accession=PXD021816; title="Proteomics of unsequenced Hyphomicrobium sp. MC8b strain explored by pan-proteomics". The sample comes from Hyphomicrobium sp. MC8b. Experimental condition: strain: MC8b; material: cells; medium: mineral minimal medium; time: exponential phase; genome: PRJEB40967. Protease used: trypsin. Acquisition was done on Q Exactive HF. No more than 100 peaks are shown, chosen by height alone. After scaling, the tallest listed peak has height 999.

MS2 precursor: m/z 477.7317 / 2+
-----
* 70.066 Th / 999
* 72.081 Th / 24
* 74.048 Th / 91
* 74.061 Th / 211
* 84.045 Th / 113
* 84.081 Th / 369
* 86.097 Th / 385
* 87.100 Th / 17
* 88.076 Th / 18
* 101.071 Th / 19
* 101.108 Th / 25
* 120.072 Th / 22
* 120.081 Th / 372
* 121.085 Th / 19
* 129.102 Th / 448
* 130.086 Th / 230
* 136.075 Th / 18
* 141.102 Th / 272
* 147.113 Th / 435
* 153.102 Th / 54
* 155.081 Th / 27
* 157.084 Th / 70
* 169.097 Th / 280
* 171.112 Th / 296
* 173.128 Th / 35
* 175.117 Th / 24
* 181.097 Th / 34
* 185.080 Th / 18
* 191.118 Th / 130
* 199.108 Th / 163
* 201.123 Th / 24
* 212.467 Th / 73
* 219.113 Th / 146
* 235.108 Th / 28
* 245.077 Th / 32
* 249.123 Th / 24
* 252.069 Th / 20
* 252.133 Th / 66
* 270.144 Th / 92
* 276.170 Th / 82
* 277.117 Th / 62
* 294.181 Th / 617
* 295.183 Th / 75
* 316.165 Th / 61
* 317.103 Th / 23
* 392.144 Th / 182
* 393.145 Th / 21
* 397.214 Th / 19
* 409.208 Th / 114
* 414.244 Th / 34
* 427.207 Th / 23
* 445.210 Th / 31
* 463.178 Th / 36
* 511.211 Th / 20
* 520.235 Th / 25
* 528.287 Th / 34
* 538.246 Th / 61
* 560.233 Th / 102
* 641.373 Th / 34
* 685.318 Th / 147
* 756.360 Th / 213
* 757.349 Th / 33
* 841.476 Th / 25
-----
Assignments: 70.066 -> immonium P, 74.061 -> a1, 84.045 -> immonium E-H2O, 84.081 -> immonium K-NH3, 101.108 -> immonium K, 120.081 -> immonium F, 121.085 -> immonium F 13C, 129.102 -> y1-H2O, 130.086 -> y1-NH3, 141.102 -> internal PA-CO, 147.113 -> y1, 169.097 -> internal PA, 171.112 -> a2, 181.097 -> b2-H2O, 191.118 -> internal AF-CO, 199.108 -> b2, 219.113 -> internal AF, 245.077 -> internal ED, 249.123 -> internal FE-CO, 252.133 -> b3-H2O, 270.144 -> b3, 276.170 -> y2-H2O, 277.117 -> internal FE, 294.181 -> y2, 295.183 -> y2 13C, 316.165 -> internal PAF, 392.144 -> internal FED, 393.145 -> internal FED 13C, 409.208 -> y3, 427.207 -> y7++, 445.210 -> internal PAFE, 463.178 -> internal AFED, 520.235 -> y4-H2O, 538.246 -> y4, 560.233 -> internal PAFED, 685.318 -> y5, 756.360 -> y6
Leading candidate: TPAFEDFK (0.99)
Formula: C45H63N9O14
Mass error: -0.6 ppm
Backbone bonds with an ion: 7 of 7
Source protein: Microcin C transport system substrate-binding protein (SAMN04488557_0467, A0A1I7MVP6)
Location: 272-279
Neutral mass: 953.449 Da
Stretches of unproven order: none